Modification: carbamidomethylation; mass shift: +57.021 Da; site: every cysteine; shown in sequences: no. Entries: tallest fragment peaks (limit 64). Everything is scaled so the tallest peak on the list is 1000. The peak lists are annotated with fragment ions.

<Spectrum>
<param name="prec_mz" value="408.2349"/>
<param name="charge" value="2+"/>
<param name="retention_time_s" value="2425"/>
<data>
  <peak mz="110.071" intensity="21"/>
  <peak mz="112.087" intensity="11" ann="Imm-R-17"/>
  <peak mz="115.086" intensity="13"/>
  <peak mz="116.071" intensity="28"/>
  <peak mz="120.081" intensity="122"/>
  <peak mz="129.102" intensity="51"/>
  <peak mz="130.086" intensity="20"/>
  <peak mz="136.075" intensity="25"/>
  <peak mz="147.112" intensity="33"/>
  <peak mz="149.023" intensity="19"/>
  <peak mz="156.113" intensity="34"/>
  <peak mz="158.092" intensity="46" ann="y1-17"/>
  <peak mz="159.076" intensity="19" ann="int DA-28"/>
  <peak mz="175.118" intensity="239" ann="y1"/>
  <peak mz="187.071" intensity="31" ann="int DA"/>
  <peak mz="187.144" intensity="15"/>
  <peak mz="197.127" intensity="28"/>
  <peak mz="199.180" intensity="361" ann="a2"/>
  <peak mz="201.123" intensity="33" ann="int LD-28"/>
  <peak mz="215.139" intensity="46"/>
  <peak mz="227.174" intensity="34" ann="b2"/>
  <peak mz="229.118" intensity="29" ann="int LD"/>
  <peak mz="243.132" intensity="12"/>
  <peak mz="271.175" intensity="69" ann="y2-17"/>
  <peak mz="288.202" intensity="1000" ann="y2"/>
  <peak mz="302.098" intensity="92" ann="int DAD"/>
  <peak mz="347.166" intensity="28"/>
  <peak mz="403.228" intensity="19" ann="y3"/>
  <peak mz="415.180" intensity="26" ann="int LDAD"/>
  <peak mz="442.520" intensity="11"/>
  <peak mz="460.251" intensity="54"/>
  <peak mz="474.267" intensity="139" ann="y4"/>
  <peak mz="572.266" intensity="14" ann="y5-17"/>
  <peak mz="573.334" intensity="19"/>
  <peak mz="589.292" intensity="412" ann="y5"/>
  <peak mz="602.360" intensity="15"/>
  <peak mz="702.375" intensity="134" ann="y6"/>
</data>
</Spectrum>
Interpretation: LLDADIR
ID confidence: near certain
Mods: none | Elemental formula: C35H62N10O12 | Theoretical neutral mass: 814.4549 Da | Mass error: +0.5 ppm | Explained intensity: 82% | Cleavages seen: 6 of 6 | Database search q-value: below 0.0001 | From protein: Flavodoxin-like domain-containing protein (HMPREF9195_01454, A0AA87NLP7) | Location: 384-390 | Precursor neutral mass: 814.455 Da | Stretches of unproven order: none

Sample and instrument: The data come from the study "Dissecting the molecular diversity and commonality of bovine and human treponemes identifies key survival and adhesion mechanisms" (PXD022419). Sample conditions: material: cell pellet. Proteins were subjected to digestion with trypsin. The instrument was Q Exactive.